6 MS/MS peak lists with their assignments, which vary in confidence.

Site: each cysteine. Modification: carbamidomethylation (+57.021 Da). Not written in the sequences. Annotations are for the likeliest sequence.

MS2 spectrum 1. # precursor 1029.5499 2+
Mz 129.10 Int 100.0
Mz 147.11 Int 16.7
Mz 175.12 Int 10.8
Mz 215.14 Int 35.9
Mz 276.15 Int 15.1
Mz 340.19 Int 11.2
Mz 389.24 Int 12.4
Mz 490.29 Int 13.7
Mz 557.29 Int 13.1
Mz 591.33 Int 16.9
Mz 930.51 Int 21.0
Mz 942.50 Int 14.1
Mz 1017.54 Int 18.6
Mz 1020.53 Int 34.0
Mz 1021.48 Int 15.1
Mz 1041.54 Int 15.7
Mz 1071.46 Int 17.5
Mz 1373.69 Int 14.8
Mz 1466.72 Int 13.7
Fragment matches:
mz,ion
147.11,y1
276.15,y2
389.24,y3
490.29,y4
591.33,y5
930.51,y8
1017.54,y9
1373.69,y12
557.29,b5
942.50,b8
129.10,y1-H2O
215.14,a2
1020.53,p-H2O++
340.19,internal PLE
Likeliest peptide: EIKDAKEQVSPLETTLEK
Confidence: near certain
Calculated mass: 2057.0892 Da | From protein: DNA repair protein RAD50 (RAD50, Q92878) | Species: Homo sapiens | Measured neutral mass: 2057.085 Da

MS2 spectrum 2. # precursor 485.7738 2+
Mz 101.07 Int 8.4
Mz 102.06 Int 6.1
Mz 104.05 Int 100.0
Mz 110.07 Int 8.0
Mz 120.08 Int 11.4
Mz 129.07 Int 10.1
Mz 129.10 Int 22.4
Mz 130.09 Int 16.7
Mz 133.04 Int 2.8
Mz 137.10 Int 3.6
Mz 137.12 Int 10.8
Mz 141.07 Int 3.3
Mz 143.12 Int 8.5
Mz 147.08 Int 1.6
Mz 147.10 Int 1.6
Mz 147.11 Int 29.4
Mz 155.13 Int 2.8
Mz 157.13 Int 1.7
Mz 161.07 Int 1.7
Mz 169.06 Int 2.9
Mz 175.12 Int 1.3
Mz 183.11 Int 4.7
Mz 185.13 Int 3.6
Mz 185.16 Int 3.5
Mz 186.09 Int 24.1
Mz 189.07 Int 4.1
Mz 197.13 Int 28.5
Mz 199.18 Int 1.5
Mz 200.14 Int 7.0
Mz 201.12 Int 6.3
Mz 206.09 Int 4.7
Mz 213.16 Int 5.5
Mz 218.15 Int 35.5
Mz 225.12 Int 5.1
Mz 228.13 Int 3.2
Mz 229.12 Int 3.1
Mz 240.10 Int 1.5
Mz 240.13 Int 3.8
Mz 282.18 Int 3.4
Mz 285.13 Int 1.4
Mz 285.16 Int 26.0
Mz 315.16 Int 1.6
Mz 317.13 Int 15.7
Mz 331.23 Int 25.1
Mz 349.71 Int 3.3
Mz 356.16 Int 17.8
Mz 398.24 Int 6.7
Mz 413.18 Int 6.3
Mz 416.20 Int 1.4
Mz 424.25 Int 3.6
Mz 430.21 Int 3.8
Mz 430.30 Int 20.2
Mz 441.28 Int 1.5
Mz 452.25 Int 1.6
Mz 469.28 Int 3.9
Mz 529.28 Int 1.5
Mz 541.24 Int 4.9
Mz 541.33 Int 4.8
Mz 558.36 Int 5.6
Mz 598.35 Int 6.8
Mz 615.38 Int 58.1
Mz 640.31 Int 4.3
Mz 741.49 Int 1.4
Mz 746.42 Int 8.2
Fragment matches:
mz,ion
147.11,y1
218.15,y2
331.23,y3
430.30,y4
558.36,y5
615.38,y6
746.42,y7
225.12,b2
356.16,b3
413.18,b4
541.24,b5
640.31,b6
129.10,y1-H2O
130.09,y1-NH3
200.14,y2-H2O
201.12,y2-NH3
541.33,y5-NH3
598.35,y6-NH3
197.13,a2
157.13,internal LA-CO
161.07,internal MG-CO
185.13,internal LA
185.16,internal VL-CO
186.09,internal GQ
189.07,internal MG
213.16,internal VL
228.13,internal QV
285.16,internal GQV
317.13,internal MGQ
398.24,internal GQVL
416.20,internal MGQV
430.21,internal LMGQ
101.07,immonium Q
104.05,immonium M
Likeliest peptide: [Gln->pyro-Glu]-QLMGQVLAK
Confidence: near certain
Calculated mass: 969.5317 Da | From protein: Myb-binding protein 1A (MYBBP1A, Q9BQG0) | Species: Homo sapiens | Measured neutral mass: 969.533 Da

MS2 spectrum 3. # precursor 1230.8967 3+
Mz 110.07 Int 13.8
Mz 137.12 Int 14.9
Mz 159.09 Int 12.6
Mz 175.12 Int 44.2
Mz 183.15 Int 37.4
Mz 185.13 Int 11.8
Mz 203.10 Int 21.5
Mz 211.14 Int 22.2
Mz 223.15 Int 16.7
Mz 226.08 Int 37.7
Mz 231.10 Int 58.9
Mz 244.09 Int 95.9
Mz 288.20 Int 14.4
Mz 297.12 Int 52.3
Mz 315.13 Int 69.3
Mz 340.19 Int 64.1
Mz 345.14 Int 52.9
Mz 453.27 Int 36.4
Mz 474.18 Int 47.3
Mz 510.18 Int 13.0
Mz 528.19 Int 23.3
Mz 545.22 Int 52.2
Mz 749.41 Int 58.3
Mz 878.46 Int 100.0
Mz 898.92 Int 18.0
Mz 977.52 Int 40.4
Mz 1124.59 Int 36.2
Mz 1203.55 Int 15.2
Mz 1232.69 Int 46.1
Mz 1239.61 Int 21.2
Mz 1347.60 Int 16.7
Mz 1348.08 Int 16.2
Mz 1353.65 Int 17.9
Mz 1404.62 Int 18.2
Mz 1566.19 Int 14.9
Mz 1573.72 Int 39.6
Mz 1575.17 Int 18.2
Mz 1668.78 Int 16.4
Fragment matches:
mz,ion
175.12,y1
288.20,y2
749.41,y7
878.46,y8
977.52,y9
1124.59,y10
1239.61,y11
1353.65,y12
1347.60,y24++
1573.72,y28++
231.10,b2
345.14,b3
474.18,b4
545.22,b5
528.19,b5-NH3
203.10,a2
183.15,internal PI-CO
211.14,internal PI
226.08,internal EN-H2O
244.09,internal EN
297.12,internal NEA-H2O
315.13,internal NEA
340.19,internal PIE
453.27,internal PIEI
Likeliest peptide: TENEAPIEISSDDSKEDYSLNNDFVESSTSVLR
Confidence: very likely
Calculated mass: 3689.6704 Da | From protein: ATPase family AAA domain-containing protein 5 (ATAD5, Q96QE3) | Species: Homo sapiens | Measured neutral mass: 3689.668 Da

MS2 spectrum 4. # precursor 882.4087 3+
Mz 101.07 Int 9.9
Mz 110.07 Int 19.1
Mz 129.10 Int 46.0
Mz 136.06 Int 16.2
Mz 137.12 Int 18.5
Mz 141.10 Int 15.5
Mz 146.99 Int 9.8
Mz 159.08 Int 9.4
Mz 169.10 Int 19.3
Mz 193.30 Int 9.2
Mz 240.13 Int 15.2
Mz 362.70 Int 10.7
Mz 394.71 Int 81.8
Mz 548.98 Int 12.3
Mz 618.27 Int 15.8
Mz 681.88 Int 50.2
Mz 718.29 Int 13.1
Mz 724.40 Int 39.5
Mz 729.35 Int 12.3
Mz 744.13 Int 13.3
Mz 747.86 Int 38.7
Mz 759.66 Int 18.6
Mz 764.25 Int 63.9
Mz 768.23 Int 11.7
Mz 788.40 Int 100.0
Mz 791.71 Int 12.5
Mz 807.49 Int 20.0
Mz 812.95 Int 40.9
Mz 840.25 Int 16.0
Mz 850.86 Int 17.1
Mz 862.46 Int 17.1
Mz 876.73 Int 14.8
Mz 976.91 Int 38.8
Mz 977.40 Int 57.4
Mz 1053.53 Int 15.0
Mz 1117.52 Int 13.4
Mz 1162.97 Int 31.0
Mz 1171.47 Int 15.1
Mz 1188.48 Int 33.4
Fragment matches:
mz,ion
788.40,y7
394.71,y7++
1117.52,y11
729.35,y15++
618.27,b6
1188.48,b12
129.10,y1-H2O
724.40,y7-CH4SO
362.70,y7-CH4SO++
1053.53,y11-CH4SO
1171.47,b12-NH3
1162.97,b25-H2O++
876.73,p-NH3+++
240.13,internal PAA
101.07,immonium Q
Likeliest peptide: KSEDGTPAEDGTPAATGGSQPPSM[Oxidation]GRK
Confidence: toss-up
Measured neutral mass: 2644.204 Da

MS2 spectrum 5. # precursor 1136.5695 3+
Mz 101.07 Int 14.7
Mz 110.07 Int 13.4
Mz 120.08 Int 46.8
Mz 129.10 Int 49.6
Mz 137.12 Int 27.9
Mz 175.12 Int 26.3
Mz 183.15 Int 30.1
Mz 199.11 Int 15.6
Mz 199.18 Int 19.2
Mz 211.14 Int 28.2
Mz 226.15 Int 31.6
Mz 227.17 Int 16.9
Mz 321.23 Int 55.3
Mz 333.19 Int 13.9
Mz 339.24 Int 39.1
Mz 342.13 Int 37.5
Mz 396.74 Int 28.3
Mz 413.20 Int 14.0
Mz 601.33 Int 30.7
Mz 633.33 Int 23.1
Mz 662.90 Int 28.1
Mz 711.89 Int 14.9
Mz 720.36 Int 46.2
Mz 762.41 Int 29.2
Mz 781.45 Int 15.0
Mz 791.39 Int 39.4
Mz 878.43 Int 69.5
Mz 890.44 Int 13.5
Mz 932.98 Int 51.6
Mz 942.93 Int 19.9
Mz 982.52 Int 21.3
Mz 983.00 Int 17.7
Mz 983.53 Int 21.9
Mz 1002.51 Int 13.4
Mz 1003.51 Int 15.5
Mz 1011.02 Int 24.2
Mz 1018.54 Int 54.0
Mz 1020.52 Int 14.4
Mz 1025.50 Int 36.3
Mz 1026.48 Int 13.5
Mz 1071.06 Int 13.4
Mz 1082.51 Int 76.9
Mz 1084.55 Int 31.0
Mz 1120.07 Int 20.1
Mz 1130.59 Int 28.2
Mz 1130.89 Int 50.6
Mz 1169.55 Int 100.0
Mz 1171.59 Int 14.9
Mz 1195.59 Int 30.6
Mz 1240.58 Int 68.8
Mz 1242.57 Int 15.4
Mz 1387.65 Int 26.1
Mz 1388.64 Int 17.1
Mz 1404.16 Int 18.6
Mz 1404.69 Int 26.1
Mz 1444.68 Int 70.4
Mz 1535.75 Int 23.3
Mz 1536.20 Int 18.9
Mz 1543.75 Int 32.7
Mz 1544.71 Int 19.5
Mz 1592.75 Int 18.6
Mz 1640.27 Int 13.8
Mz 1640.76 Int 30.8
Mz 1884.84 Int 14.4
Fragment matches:
mz,ion
175.12,y1
333.19,y3
633.33,y7
720.36,y8
791.39,y9
878.43,y10
1025.50,y11
1082.51,y12
1169.55,y13
1240.58,y14
1387.65,y15
1444.68,y16
1543.75,y17
1884.84,y20
942.93,y20++
1195.59,y25++
1640.27,y32++
226.15,b2
339.24,b3
601.33,b5
1018.54,b8
711.89,b12++
762.41,b13++
932.98,b16++
982.52,b17++
1011.02,b18++
1084.55,b19++
1120.07,b20++
1640.76,y18-H2O
321.23,b3-H2O
1002.51,b18-NH3++
1130.89,p-NH3+++
183.15,internal PI-CO
199.11,internal TP
211.14,internal PI
342.13,internal PED
120.08,immonium F
Likeliest peptide: KPIFDNFRPPPLTPEDVGFASGFSASGTAASAR
Confidence: near certain
Calculated mass: 3406.6946 Da | From protein: Histone-lysine N-methyltransferase 2A (KMT2A, Q03164) | Species: Homo sapiens | Measured neutral mass: 3406.687 Da

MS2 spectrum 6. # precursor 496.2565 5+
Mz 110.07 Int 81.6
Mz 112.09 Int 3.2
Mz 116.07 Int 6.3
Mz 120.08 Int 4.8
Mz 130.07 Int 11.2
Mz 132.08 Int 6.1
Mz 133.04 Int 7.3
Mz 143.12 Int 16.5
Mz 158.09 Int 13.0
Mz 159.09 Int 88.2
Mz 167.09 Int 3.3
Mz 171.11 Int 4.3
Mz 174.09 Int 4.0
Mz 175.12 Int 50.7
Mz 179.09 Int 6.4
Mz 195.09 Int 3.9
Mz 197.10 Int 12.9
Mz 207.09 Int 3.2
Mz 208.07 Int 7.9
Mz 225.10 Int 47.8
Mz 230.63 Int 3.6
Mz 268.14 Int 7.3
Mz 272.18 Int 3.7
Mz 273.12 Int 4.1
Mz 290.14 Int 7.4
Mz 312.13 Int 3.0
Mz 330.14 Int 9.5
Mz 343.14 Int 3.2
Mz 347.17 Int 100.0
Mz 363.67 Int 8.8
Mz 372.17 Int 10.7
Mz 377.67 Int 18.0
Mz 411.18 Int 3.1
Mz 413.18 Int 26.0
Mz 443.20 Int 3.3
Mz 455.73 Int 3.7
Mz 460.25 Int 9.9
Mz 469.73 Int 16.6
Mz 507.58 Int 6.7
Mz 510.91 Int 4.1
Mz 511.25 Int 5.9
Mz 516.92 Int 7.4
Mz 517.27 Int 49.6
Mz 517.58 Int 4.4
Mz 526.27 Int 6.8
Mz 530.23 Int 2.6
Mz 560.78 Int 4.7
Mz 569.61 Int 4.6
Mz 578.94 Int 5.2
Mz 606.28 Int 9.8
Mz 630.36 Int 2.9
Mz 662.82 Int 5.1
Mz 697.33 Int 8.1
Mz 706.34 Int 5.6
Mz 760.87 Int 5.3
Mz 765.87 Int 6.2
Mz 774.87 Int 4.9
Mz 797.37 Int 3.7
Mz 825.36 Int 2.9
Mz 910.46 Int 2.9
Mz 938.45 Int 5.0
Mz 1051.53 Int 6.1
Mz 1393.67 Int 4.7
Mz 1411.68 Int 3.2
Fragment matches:
mz,ion
175.12,y1
290.14,y2
347.17,y3
174.09,y3++
460.25,y4
230.63,y4++
517.27,y5
630.36,y6
225.10,b2
372.17,b3
443.20,b4
530.23,b5
377.67,b7++
825.36,b8
413.18,b8++
938.45,b9
469.73,b9++
1051.53,b10
526.27,b10++
606.28,b11++
662.82,b12++
1411.68,b13
706.34,b13++
774.87,b14++
516.92,b14+++
578.94,b15+++
158.09,y1-NH3
273.12,y2-NH3
330.14,y3-NH3
207.09,b2-H2O
1393.67,b13-H2O
697.33,b13-H2O++
765.87,b14-H2O++
197.10,a2
797.37,a8
143.12,internal LG-CO
171.11,internal LG
312.13,internal SSH
411.18,internal SHW
110.07,immonium H
112.09,immonium R-NH3
120.08,immonium F
133.04,immonium C(cam)
159.09,immonium W
Likeliest peptide: SHFASSHALICISHWILGIGDR
Confidence: near certain
Calculated mass: 2476.2434 Da | From protein: DNA-dependent protein kinase catalytic subunit (PRKDC, P78527) | Species: Homo sapiens | Measured neutral mass: 2476.246 Da

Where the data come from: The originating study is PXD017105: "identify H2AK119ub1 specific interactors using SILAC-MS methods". Derived from Homo sapiens. Conditions of this sample: strain: HEK293T; material: nuclear extract pull-down; extract: mononucleosome pull-down, in-gel digest; bait: H2AK119ub1 mononucleosome and unmodified H2A mononucleosome mixed. The peptides come from proteins digested with trypsin. Peptides were fragmented with HCD and the spectra were recorded on Q Exactive.